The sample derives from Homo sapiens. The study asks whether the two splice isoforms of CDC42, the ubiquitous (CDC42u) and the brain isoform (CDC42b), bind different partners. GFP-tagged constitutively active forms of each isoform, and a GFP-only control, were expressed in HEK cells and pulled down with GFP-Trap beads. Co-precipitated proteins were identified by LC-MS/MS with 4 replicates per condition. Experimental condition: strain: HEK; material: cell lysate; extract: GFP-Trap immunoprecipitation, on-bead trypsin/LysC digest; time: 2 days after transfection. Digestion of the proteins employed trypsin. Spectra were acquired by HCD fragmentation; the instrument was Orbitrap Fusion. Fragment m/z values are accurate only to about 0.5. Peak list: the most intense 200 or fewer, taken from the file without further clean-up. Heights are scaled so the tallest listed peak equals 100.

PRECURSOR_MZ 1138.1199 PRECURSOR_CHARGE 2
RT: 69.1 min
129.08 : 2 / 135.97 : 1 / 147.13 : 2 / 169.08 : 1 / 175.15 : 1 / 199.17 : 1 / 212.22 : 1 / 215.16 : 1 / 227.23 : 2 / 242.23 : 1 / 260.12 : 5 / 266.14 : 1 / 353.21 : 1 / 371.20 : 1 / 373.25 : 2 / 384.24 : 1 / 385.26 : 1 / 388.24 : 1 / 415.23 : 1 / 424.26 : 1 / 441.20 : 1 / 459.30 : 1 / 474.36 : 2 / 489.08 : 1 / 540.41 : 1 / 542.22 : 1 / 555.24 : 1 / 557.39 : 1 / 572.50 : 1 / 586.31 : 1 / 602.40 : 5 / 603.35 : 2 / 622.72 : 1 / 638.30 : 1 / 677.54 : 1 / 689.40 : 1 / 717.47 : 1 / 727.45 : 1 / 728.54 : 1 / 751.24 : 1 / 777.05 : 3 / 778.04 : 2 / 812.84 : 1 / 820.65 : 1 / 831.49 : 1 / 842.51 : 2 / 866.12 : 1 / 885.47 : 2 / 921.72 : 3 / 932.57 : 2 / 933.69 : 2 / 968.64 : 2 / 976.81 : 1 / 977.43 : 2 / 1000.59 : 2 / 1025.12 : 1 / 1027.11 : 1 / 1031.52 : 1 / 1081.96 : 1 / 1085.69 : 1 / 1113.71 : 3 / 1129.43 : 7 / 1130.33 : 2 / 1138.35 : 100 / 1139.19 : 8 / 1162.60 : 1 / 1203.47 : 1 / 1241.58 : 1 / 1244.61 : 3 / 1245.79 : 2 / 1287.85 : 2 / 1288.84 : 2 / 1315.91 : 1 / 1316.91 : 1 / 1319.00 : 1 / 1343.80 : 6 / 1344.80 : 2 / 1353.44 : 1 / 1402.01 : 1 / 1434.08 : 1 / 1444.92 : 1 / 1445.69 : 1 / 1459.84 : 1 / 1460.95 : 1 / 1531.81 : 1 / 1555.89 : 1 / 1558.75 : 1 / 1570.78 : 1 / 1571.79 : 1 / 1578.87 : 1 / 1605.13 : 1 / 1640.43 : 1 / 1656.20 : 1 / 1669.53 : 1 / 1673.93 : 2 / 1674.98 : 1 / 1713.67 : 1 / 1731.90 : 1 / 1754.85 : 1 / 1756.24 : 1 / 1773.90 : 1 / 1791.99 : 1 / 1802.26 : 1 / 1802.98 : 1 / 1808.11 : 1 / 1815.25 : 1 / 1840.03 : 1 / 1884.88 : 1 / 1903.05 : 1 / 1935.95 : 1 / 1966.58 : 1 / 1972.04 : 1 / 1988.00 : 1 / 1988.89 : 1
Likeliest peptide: ILLSSGRDASLMVTNDGATILK (prob. 99%)
Modified residues: none | Error: -0.0 ppm | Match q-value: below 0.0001 | Source protein: T-complex protein 1 subunit beta (CCT2, P78371) | Neutral mass: 2274.225 Da
Interpreted peaks: 1129.43 is precursor-H2O^2 | 1343.80 is b13 | 602.40 is y6 | 260.12 is y2 | 1244.61 is b12 | 1113.71 is b11 | 129.08 is y1-H2O | 932.57 is y9 | 1673.93 is b16 | 474.36 is y4 | 147.13 is y1 | 842.51 is b8 | 603.35 is y6 M+1 | 373.25 is y3 | 227.23 is b2 | 1000.59 is b10 | 933.69 is y9 M+1 | 1245.79 is b12 M+1 | 968.64 is y19^2 | 885.47 is a9 | 1444.92 is b14 | 242.23 is y2-H2O | 1674.98 is b16 M+1 | 831.49 is y8 | 1025.12 is y20^2 | 557.39 is b11^2 | 1162.60 is y11 | 866.12 is b17^2 | 717.47 is y7 | 199.17 is a2 | 1031.52 is y10 | 1085.69 is a11 | 727.45 is b7 | 638.30 is y12^2 | 1558.75 is b15 | 1935.95 is y19 | 1531.81 is y15-NH3 | 1903.05 is b19 | 1884.88 is b19-H2O | 1988.00 is a20 | 1773.90 is a18